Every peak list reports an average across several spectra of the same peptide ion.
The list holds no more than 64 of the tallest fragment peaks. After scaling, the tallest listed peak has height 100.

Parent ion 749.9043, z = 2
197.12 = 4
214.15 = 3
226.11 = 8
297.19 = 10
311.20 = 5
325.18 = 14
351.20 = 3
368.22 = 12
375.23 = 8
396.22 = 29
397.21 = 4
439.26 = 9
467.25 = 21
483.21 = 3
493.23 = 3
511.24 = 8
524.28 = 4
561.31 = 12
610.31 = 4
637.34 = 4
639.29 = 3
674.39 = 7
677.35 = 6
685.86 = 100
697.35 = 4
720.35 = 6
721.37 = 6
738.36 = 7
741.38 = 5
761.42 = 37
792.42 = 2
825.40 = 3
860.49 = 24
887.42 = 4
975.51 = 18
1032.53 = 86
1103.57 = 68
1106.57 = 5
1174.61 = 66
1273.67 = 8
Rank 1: GAPVAAGDVSLWSLR, probability 99%
Modifications: none
Cleavages seen: 11 of 14
Peak identities:
- y3, 375.23
- y4, 561.31
- y5, 674.39
- y6, 761.42
- y7, 860.49
- y8, 975.51
- y9, 1032.53
- y10, 1103.57
- y11, 1174.61
- y12, 1273.67
- y12(2+), 637.34
- y13(2+), 685.86
- b3, 226.11
- b4, 325.18
- b5, 396.22
- b6, 467.25
- b7, 524.28
- b8, 639.29
- b9, 738.36
- b10, 825.40
- y13-NH3(2+), 677.35
- b9-H2O, 720.35
- a4, 297.19
- a5, 368.22
- a6, 439.26
- precursor-NH3(2+), 741.38
- PV internal, 197.12
- PVAAGD internal, 511.24

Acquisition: Sample source (organism): Zea mays. Fragmented using CID.